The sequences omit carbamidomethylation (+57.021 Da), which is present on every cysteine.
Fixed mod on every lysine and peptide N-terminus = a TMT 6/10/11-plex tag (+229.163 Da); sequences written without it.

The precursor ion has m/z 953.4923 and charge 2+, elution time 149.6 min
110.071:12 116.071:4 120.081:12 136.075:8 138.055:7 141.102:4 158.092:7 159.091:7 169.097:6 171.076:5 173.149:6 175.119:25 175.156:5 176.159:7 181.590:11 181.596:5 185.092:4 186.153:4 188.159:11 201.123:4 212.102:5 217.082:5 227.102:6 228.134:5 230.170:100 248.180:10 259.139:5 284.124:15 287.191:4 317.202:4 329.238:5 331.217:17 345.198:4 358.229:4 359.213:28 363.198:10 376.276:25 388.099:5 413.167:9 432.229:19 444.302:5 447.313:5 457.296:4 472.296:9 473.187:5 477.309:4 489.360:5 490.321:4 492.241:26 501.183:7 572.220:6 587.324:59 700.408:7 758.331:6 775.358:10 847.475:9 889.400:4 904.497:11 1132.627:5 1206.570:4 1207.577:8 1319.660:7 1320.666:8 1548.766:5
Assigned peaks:
| m/z | ion |
|---|---|
| 120.081 | immonium F |
| 158.092 | y1-NH3 |
| 175.119 | y1 |
| 230.170 | cleaved tag |
| 259.139 | y2-NH3 |
| 284.124 | int. PAD |
| 331.217 | a1 |
| 359.213 | b1 |
| 363.198 | y3 |
| 413.167 | int. PADE |
| 444.302 | a2 |
| 472.296 | b2 |
| 492.241 | y4 |
| 587.324 | b3 |
| 700.408 | b4 |
| 758.331 | y7-NH3 |
| 775.358 | y7 |
| 847.475 | b5 |
| 889.400 | y8 |
| 904.497 | b6 |
| 1206.570 | y11 |
| 1319.660 | y12 |
| 1320.666 | y12 iso1 |
Peptide candidates:
  ELDIFGLNPADESTR (confidence 99%)
PTMs: only the fixed ones
Formula: C80[13C]4H133N20[15N]O29
Intensity explained: 60%
Bond coverage: 11 of 14
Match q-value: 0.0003
Neutral mass: 1904.970 Da
Residues the ladder does not order: P9-D11, S13-T14

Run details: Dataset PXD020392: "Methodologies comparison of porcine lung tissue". The sample under study is from Sus scrofa domesticus. The sample: material: lung tissue; tmt mix: control and hydrogen sulfide inhalation lung samples; fraction: fraction 4. Cleaved with trypsin. Spectra were acquired by HCD fragmentation; the instrument was Orbitrap Fusion Lumos.